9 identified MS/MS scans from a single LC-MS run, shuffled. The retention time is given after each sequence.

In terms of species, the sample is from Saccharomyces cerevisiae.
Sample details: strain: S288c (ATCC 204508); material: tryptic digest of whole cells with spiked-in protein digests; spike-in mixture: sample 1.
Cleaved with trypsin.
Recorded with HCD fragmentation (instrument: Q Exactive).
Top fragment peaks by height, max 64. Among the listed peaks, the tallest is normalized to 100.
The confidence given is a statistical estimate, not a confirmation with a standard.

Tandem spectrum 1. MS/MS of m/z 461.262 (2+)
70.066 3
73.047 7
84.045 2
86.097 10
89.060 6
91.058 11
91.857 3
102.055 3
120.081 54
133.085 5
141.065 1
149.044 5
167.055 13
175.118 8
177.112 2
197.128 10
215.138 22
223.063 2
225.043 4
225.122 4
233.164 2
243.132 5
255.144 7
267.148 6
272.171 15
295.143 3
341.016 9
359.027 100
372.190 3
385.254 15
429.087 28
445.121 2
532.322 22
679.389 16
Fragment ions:
m/z 175.118: y1 +R
m/z 272.171: y2 +P
m/z 385.254: y3 +L
m/z 532.322: y4 +F
m/z 679.389: y5 +F
m/z 243.132: b2 +EL
m/z 255.144: y2-NH3
m/z 225.122: b2-H2O
m/z 372.190: b3-H2O
m/z 102.055: a1
m/z 215.138: a2
m/z 267.148: internal FF-CO
m/z 295.143: internal FF
m/z 70.066: Imm-P
m/z 84.045: Imm-E-H2O
m/z 86.097: Imm-L/I
m/z 120.081: Imm-F
Hits:
- ELFFLPR - confident
tR = 87.2 min

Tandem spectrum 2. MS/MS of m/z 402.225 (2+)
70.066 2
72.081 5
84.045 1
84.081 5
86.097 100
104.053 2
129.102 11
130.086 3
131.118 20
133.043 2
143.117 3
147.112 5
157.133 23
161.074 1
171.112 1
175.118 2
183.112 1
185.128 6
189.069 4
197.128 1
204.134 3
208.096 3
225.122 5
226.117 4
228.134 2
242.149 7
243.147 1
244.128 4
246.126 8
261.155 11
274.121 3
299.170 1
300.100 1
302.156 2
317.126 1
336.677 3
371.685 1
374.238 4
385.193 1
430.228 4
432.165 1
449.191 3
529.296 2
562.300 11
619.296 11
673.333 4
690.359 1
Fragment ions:
m/z 147.112: y1 +K
m/z 261.155: y2 +N
m/z 374.238: y3 +L
m/z 562.300: y5 +GM
m/z 690.359: y6 +Q
m/z 242.149: b2 +LQ
m/z 299.170: b3 +G
m/z 129.102: y1-H2O
m/z 130.086: y1-NH3
m/z 243.147: y2-H2O
m/z 244.128: y2-NH3
m/z 673.333: y6-NH3
m/z 225.122: b2-NH3
m/z 161.074: internal GM-CO
m/z 189.069: internal GM
m/z 228.134: internal LN
m/z 317.126: internal QGM
m/z 84.045: Imm-Q-NH3
m/z 84.081: Imm-K-NH3
m/z 86.097: Imm-L/I
m/z 104.053: Imm-M
Hits:
- LQGMLNK - confident
tR = 34.3 min

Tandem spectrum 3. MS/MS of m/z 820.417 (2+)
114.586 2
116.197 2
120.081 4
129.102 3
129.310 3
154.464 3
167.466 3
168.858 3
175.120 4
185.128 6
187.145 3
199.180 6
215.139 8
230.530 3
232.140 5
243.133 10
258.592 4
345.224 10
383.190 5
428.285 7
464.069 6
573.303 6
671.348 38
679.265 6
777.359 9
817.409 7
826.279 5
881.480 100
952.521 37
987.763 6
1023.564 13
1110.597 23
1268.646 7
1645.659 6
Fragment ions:
m/z 175.120: y1 +R
m/z 232.140: y2 +G
m/z 345.224: y3 +I
m/z 671.348: y6 +PND
m/z 881.480: y8 +PI
m/z 952.521: y9 +A
m/z 1023.564: y10 +A
m/z 1110.597: y11 +S
m/z 1268.646: y13 +SA
m/z 243.133: b2 +LE
m/z 215.139: a2
Hits:
- LEESASAAPIPNDIGR - confident
tR = 60.1 min

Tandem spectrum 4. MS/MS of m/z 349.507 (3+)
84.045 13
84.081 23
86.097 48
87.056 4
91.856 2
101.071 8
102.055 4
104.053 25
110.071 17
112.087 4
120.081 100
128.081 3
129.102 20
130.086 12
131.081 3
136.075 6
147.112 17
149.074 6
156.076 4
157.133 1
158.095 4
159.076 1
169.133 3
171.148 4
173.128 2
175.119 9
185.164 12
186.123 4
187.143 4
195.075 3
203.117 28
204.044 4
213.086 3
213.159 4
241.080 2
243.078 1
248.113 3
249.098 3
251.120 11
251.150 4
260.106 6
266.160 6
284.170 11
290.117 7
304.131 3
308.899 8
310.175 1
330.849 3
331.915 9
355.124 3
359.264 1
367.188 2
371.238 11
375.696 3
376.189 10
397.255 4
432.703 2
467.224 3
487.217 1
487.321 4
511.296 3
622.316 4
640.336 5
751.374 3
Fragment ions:
m/z 147.112: y1 +K
m/z 284.170: y2 +H
m/z 397.255: y3 +L
m/z 511.296: y4 +N
m/z 640.336: y5 +E
m/z 129.102: y1-H2O
m/z 130.086: y1-NH3
m/z 266.160: y2-H2O
m/z 751.374: y6-NH3
m/z 375.696: y6-H2O++
m/z 376.189: y6-NH3++
m/z 251.120: a2
m/z 251.150: internal LH
m/z 260.106: internal MQ
m/z 84.045: Imm-E-H2O
m/z 84.081: Imm-K-NH3
m/z 86.097: Imm-L/I
m/z 87.056: Imm-N
m/z 101.071: Imm-Q
m/z 102.055: Imm-E
m/z 104.053: Imm-M
m/z 110.071: Imm-H
m/z 120.081: Imm-F
Hits:
- FMQENLHK - confident
tR = 31.6 min

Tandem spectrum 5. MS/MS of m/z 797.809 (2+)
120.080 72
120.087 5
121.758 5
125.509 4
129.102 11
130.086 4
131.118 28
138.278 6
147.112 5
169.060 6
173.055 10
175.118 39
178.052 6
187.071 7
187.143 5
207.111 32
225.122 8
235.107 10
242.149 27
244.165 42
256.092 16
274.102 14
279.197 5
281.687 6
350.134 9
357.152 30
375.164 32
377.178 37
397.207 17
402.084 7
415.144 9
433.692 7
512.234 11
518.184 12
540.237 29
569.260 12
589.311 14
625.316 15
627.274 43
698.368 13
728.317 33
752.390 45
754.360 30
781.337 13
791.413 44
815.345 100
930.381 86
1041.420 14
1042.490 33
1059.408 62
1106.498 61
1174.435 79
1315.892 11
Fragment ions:
m/z 175.118: y1 +R
m/z 377.178: y3 +SD
m/z 540.237: y4 +Y
m/z 627.274: y5 +S
m/z 728.317: y6 +T
m/z 815.345: y7 +S
m/z 930.381: y8 +D
m/z 1059.408: y9 +E
m/z 1174.435: y10 +D
m/z 187.071: b2 +EG
m/z 274.102: b3 +S
m/z 1041.420: y9-H2O
m/z 169.060: b2-H2O
m/z 256.092: b3-H2O
m/z 518.184: b5-H2O
m/z 207.111: internal SF-CO
m/z 235.107: internal SF
m/z 350.134: internal SFD
m/z 120.080: Imm-F
Hits:
- EGSFDEDSTSYSDR - confident
tR = 38.9 min

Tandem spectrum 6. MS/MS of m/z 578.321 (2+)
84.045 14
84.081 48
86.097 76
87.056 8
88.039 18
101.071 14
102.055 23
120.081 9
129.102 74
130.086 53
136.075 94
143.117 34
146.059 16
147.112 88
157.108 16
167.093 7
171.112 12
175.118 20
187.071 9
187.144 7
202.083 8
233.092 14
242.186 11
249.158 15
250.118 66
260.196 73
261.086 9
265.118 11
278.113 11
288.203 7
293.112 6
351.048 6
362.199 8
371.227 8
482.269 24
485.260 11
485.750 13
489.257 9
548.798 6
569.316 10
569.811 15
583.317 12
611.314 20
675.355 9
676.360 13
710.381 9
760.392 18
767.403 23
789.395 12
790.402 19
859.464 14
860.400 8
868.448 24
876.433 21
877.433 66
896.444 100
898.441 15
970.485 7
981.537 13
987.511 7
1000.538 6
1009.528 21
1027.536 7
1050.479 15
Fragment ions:
m/z 147.112: y1 +K
m/z 260.196: y2 +L
m/z 789.395: y7
m/z 482.269: b4
m/z 611.314: b5 +E
m/z 710.381: b6 +V
m/z 767.403: b7 +G
m/z 896.444: b8 +E
m/z 1009.528: b9 +L
m/z 129.102: y1-H2O
m/z 130.086: y1-NH3
m/z 242.186: y2-H2O
m/z 371.227: y3-H2O
m/z 583.317: a5
m/z 868.448: a8
m/z 981.537: a9
m/z 569.316: prec-H2O++
m/z 569.811: prec-NH3++
m/z 84.045: Imm-E-H2O
m/z 84.081: Imm-K-NH3
m/z 86.097: Imm-L/I
m/z 88.039: Imm-D
m/z 102.055: Imm-E
Hits:
- RPIDEVGELK - confident
tR = 44.9 min

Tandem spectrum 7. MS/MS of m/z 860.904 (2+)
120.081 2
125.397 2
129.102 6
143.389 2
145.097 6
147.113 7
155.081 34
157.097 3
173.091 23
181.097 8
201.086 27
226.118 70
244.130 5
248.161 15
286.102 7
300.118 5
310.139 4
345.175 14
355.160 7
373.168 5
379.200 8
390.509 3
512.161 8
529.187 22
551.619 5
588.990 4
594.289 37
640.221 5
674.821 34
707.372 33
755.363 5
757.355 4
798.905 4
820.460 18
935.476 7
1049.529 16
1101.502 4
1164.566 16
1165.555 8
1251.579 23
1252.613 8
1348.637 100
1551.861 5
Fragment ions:
m/z 147.113: y1 +K
m/z 248.161: y2 +T
m/z 379.200: y3 +M
m/z 594.289: y5 +SQ
m/z 707.372: y6 +L
m/z 820.460: y7 +I
m/z 935.476: y8 +D
m/z 1049.529: y9 +N
m/z 1164.566: y10 +D
m/z 1251.579: y11 +S
m/z 1348.637: y12 +P
m/z 674.821: y12++
m/z 173.091: b2 +AT
m/z 244.130: b3 +A
m/z 373.168: b4 +E
m/z 129.102: y1-H2O
m/z 155.081: b2-H2O
m/z 226.118: b3-H2O
m/z 355.160: b4-H2O
m/z 145.097: a2
m/z 345.175: a4
m/z 201.086: internal AE
m/z 300.118: internal PSD
m/z 529.187: internal PSDND
Hits:
- ATAEPSDNDILSQMTK - confident
tR = 69.0 min

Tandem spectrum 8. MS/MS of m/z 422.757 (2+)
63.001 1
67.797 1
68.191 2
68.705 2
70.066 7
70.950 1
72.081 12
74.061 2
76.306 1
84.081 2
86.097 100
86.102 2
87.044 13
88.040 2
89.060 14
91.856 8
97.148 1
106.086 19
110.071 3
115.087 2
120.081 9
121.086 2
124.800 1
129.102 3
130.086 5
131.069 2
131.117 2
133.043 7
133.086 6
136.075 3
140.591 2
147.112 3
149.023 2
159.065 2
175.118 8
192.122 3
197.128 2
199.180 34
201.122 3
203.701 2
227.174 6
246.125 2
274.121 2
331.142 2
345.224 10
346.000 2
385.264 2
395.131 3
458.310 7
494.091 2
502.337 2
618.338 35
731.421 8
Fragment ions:
m/z 175.118: y1 +R
m/z 345.224: y3 +GI
m/z 458.310: y4 +L
m/z 618.338: y5 +C(+57.02)
m/z 731.421: y6 +L
m/z 227.174: b2 +IL
m/z 199.180: a2
m/z 246.125: internal LC(+57.02)-CO
m/z 274.121: internal LC(+57.02)
m/z 331.142: internal C(+57.02)LG
m/z 86.097: Imm-L/I
m/z 133.043: Imm-C(cam)
Hits:
- ILC(+57.02)LGIR - confident
tR = 66.0 min

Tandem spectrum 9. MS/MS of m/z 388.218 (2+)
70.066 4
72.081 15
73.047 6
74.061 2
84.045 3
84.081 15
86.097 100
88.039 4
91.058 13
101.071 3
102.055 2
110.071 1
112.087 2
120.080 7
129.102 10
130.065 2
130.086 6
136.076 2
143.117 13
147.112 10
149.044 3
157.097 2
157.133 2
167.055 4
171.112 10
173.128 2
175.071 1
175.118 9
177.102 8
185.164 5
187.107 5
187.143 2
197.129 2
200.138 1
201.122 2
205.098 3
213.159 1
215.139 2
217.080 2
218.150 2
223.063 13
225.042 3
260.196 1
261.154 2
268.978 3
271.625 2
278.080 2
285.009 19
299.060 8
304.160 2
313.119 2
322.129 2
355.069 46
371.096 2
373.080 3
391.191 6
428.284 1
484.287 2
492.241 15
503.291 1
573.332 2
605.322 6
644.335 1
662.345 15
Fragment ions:
m/z 175.118: y1 +R
m/z 304.160: y2 +E
m/z 391.191: y3 +S
m/z 492.241: y4 +T
m/z 605.322: y5 +L
m/z 662.345: y6 +G
m/z 171.112: b2 +LG
m/z 644.335: y6-H2O
m/z 143.117: a2
m/z 74.061: Imm-T
m/z 84.045: Imm-E-H2O
m/z 86.097: Imm-L/I
m/z 102.055: Imm-E
m/z 112.087: Imm-R-NH3
Hits:
- LGLTSER - confident
tR = 34.1 min